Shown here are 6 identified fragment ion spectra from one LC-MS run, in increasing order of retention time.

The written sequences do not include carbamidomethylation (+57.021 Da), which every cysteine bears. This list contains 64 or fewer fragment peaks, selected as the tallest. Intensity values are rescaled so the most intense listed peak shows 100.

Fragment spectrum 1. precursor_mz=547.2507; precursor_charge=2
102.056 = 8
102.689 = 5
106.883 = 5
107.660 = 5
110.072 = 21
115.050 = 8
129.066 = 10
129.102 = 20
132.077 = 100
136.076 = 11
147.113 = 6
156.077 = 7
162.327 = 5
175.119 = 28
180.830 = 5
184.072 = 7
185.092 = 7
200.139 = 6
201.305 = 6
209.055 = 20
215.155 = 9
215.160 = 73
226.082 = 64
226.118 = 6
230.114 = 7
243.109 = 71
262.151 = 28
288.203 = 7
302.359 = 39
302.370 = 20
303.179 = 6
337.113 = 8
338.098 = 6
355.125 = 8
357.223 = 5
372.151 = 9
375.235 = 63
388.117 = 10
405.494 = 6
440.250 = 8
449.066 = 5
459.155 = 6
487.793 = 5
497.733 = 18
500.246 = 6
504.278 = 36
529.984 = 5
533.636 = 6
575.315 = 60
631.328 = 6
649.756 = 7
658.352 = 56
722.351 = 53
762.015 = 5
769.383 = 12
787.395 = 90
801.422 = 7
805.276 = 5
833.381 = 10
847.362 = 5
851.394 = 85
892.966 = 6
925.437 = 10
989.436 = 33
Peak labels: 175.119: y1 +R; 262.151: y2 +S; 375.235: y3 +L; 504.278: y4 +E; 575.315: y5 +A; 722.351: y6 +M[+15.9949]; 851.394: y7 +E; 243.109: b2 +NQ; 372.151: b3 +E; 357.223: y3-H2O; 658.352: y6-CH4SO; 787.395: y7-CH4SO; 833.381: y7-H2O; 226.082: b2-NH3; 355.125: b3-NH3; 102.056: immonium E
Possible sequences:
* NQEM[+15.9949]AELSR (secure)
Precursor error: -0.1 ppm

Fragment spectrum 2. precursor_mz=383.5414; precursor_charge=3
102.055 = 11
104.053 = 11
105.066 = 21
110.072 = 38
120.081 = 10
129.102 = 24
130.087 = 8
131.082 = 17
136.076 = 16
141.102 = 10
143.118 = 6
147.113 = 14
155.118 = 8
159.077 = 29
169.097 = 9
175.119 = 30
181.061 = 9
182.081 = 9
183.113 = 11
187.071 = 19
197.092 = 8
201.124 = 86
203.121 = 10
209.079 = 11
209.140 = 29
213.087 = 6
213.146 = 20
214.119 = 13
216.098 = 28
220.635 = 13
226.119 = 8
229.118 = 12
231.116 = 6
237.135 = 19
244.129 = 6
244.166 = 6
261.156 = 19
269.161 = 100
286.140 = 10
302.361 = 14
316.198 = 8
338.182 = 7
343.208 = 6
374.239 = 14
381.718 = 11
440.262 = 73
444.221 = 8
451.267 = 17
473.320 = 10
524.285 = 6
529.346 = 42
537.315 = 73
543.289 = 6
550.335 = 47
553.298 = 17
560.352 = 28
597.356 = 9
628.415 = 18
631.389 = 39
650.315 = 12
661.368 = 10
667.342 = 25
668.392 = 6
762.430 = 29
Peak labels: 175.119: y1 +R; 473.320: y4 +GLK; 560.352: y5 +S; 631.389: y6 +A; 316.198: y6(2+); 762.430: y7 +M; 381.718: y7(2+); 524.285: y10(2+) +GEV; 159.077: b2 +TG; 131.082: a2; 102.055: immonium E; 104.053: immonium M
Possible sequences:
* TGEVMASGLKR (secure)
Precursor error: +0.4 ppm | Organism: Legionella pneumophila

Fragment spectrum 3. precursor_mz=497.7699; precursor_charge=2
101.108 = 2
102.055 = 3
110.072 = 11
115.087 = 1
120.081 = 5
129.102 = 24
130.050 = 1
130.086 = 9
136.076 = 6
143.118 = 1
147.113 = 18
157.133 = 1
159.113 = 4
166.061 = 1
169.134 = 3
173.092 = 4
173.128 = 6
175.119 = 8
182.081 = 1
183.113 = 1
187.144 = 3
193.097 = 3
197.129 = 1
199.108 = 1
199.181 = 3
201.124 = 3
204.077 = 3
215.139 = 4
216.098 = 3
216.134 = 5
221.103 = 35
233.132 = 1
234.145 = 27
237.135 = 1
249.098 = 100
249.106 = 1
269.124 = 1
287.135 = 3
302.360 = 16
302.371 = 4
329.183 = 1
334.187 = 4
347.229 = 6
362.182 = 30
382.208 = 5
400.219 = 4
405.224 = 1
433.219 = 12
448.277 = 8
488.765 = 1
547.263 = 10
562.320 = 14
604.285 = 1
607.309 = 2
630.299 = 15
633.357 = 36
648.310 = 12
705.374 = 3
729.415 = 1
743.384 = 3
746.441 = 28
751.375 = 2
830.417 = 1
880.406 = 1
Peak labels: 147.113: y1 +K; 234.145: y2 +S; 347.229: y3 +L; 448.277: y4 +T; 562.320: y5 +N; 633.357: y6 +A; 746.441: y7 +L; 249.098: b2 +[-17.0265]-QH; 362.182: b3 +L; 433.219: b4 +A; 547.263: b5 +N; 648.310: b6 +T; 129.102: y1-H2O; 130.086: y1-NH3; 216.134: y2-H2O; 729.415: y7-NH3; 630.299: b6-H2O; 743.384: b7-H2O; 830.417: b8-H2O; 221.103: a2; 334.187: a3; 405.224: a4; 488.765: precursor-H2O(2+); 173.128: int. LS-CO; 183.113: int. LS-H2O; 187.144: int. TL-CO; 197.129: int. TL-H2O; 201.124: int. LS; 215.139: int. TL; 216.098: int. NT; 269.124: int. ANT-H2O; 287.135: int. ANT; 329.183: int. NTL; 400.219: int. LANT; 101.108: immonium K; 110.072: immonium H
Possible sequences:
* [-17.0265]-QHLANTLSK (secure)
Precursor error: +0.9 ppm

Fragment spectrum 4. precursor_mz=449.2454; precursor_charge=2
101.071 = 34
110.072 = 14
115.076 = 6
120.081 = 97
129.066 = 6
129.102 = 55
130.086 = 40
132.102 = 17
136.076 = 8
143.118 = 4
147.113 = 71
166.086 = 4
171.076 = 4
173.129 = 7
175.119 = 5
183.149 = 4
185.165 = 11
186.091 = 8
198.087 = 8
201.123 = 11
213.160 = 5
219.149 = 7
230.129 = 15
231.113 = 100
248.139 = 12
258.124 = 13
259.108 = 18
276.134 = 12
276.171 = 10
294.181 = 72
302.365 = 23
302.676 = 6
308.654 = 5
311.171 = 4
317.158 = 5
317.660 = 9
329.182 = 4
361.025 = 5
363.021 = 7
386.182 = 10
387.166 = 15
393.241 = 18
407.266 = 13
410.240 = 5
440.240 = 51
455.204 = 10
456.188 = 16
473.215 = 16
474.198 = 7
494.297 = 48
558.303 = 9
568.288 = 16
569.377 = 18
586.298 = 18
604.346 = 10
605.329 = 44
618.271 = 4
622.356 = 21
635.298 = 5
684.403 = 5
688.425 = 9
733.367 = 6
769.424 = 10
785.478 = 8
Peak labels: 147.113: y1 +K; 294.181: y2 +F; 407.266: y3 +L; 494.297: y4 +S; 622.356: y5 +Q; 769.424: y6 +F; 276.134: b2 +QF; 129.102: y1-H2O; 130.086: y1-NH3; 276.171: y2-H2O; 604.346: y5-H2O; 605.329: y5-NH3; 302.676: y5-H2O(2+); 258.124: b2-H2O; 259.108: b2-NH3; 386.182: b3-H2O; 387.166: b3-NH3; 473.215: b4-H2O; 474.198: b4-NH3; 586.298: b5-H2O; 733.367: b6-H2O; 101.071: a1; 248.139: a2; 440.240: precursor-H2O(2+); 173.129: int. SL-CO; 201.123: int. SL; 311.171: int. QSL-H2O; 329.182: int. QSL; 120.081: immonium F
Possible sequences:
* QFQSLFK (secure)
Precursor error: +0.7 ppm | Organism: Legionella pneumophila

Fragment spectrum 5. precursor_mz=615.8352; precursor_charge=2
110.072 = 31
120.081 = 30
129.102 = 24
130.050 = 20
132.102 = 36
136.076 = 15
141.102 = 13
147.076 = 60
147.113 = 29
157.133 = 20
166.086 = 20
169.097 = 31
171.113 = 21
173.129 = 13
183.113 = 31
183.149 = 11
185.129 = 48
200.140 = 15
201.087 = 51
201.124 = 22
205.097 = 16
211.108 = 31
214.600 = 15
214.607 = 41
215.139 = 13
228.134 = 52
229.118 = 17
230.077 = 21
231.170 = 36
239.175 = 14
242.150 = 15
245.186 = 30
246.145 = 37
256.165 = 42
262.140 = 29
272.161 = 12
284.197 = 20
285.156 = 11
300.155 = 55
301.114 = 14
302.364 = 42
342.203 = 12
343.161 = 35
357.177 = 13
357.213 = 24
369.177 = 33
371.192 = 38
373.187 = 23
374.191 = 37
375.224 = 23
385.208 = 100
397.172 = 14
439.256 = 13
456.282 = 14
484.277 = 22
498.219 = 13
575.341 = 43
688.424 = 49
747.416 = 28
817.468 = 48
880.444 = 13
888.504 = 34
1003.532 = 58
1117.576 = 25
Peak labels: 147.113: y1 +K; 262.140: y2 +D; 375.224: y3 +I; 575.341: y5 +SI; 688.424: y6 +L; 817.468: y7 +E; 888.504: y8 +A; 1003.532: y9 +D; 1117.576: y10 +N; 228.134: b2 +LN; 343.161: b3 +D; 129.102: y1-H2O; 357.213: y3-H2O; 211.108: b2-NH3; 397.172: b4-NH3; 200.140: a2; 301.114: int. NDA; 342.203: int. IID
Possible sequences:
* LNDAELSIIDK (secure)
Precursor error: +4.5 ppm

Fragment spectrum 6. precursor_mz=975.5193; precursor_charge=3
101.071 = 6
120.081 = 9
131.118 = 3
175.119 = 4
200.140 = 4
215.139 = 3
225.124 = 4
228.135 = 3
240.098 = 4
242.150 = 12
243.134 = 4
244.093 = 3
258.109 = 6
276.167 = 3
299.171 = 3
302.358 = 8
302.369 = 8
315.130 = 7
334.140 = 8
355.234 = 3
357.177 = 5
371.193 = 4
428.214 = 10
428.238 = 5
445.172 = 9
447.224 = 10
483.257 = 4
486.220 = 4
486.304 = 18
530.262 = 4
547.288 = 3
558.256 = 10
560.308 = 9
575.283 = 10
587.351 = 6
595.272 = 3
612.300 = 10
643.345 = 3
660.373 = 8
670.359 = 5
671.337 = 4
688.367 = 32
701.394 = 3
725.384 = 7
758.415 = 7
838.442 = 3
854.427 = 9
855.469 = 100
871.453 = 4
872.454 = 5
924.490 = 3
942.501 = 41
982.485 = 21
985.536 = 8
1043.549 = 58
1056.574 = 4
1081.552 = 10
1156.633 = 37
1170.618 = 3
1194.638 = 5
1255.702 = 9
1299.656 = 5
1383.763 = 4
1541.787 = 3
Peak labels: 175.119: y1 +R; 276.167: y2 +T; 486.304: y4 +PI; 587.351: y5 +T; 701.394: y6 +N; 758.415: y7 +G; 855.469: y8 +P; 428.238: y8(2+); 942.501: y9 +S; 1043.549: y10 +T; 1156.633: y11 +I; 1255.702: y12 +V; 1383.763: y13 +Q; 242.150: b2 +LQ; 299.171: b3 +G; 428.214: b4 +E; 575.283: b5 +F; 688.367: b6 +L; 872.454: b8 +PS; 985.536: b9 +L; 1056.574: b10 +A; 1170.618: b11 +N; 1299.656: b12 +E; 1541.787: b14 +LE; 838.442: y8-NH3; 924.490: y9-H2O; 225.124: b2-NH3; 558.256: b5-NH3; 670.359: b6-H2O; 671.337: b6-NH3; 547.288: a5; 660.373: a6; 200.140: int. QV-CO; 215.139: int. IT; 228.135: int. QV; 240.098: int. EQ-H2O; 243.134: int. EL; 244.093: int. NE; 258.109: int. EQ; 315.130: int. QGE; 334.140: int. GEF; 357.177: int. NEL; 371.193: int. LEQ; 447.224: int. GEFL; 483.257: int. PSLAN; 486.220: int. NELE; 612.300: int. PSLANE; 101.071: immonium Q; 120.081: immonium F
Possible sequences:
* LQGEFLPSLANELEQVITSPGNTPITR (secure)
Precursor error: +2.4 ppm

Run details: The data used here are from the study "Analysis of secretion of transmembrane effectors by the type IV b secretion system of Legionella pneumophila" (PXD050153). The sample was taken from Legionella pneumophila. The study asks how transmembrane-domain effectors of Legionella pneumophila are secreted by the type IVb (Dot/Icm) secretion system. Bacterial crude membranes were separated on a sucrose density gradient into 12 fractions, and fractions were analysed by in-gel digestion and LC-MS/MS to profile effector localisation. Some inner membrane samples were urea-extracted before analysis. The proteins underwent trypsin digestion. Recorded with HCD fragmentation (instrument: Q Exactive).